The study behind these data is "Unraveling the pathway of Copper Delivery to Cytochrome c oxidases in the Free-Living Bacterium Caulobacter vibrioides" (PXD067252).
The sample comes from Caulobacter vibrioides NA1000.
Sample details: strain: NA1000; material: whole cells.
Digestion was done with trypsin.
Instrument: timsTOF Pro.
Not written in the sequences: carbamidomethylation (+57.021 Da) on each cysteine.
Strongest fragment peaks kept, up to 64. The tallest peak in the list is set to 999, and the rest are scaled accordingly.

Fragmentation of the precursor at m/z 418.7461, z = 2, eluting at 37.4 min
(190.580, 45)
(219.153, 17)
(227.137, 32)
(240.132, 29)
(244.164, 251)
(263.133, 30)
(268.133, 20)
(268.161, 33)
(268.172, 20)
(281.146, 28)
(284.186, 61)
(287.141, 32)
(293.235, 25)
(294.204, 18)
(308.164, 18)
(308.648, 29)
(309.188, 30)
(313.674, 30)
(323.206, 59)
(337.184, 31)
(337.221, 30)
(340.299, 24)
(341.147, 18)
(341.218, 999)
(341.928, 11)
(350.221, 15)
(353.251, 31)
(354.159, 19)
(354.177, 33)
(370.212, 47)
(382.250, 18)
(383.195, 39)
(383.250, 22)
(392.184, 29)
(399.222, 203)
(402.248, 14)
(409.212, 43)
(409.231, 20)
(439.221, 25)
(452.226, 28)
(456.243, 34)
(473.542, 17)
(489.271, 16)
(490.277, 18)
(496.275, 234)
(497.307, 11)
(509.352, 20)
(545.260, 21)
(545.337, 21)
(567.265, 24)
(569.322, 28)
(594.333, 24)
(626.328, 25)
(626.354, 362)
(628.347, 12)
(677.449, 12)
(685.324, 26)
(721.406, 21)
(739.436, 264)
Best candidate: PLGLDPPK
Conf.: 0.99
Runners-up: nothing close
PTMs: none
Molecular formula: C39H65N9O11
Intensity explained: 69%
Cleavages seen: 6 of 7
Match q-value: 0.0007
Source protein: 2-oxoglutarate dehydrogenase E1 component (sucA, A0A0H3C4B5)
Location: 143-150
Peptide ends: one end was not made by the enzyme
Stretches of unproven order: P7-K8
Interpreted peaks:
227.137	y(2)-NH3
244.164	y(2)
268.161	b(3)
313.674	y(6)++
323.206	y(3)-H2O
341.218	y(3)
399.222	internal LGLD
439.221	y(4)-NH3
456.243	y(4)
496.275	b(5)
569.322	y(5)
626.354	y(6)
739.436	y(7)